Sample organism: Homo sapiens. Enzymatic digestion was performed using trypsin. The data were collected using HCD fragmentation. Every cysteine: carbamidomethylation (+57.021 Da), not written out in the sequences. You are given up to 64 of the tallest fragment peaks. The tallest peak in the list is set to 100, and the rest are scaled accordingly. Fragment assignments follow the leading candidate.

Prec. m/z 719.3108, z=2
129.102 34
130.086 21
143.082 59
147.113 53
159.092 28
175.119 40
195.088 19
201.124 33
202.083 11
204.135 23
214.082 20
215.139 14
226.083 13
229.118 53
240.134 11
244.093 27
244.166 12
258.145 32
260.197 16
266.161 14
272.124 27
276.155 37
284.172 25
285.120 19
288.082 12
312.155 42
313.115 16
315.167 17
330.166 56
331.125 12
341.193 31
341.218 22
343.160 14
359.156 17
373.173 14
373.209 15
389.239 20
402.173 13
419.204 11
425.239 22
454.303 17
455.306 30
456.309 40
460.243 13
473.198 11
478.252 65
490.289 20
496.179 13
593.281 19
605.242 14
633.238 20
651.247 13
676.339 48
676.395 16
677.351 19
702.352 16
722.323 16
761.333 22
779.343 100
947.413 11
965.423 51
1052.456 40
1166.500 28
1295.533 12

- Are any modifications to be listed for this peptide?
  Yes, the following: carbamylation on the N-terminus.

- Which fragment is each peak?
  y(1) +K (147.113) | y(2) +H (284.172) | y(3) +G (341.193) | y(4) +H (478.252) | y(5) +D (593.281) | y(6) +E (722.323) | y(7) +G (779.343) | y(8) +W (965.423) | y(9) +S (1052.456) | y(10) +N (1166.500) | y(11) +E (1295.533) | b(1) +[Carbamyl]-V (143.082) | b(2) +E (272.124) | b(4) +NS (473.198) | y(1)-H2O (129.102) | y(1)-NH3 (130.086) | y(2)-H2O (266.161) | y(4)-H2O (460.243) | y(7)-H2O (761.333) | y(8)-H2O (947.413) | internal-ENS-H2O (313.115) | internal-ENS (331.125) | W immonium (159.092)

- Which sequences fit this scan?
  * [Carbamyl]-VENSWGEDHGHK	near certain

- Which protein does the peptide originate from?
  Bleomycin hydrolase (BLMH, Q13867), residues 394 to 405.

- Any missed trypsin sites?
  No missed sites.

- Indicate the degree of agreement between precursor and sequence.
  Calculated m/z: 719.3107; error: +0.1 ppm.

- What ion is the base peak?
  Peak m/z 779.343 -> y(7): the last 7 residues (GEDHGHK), charge 1+.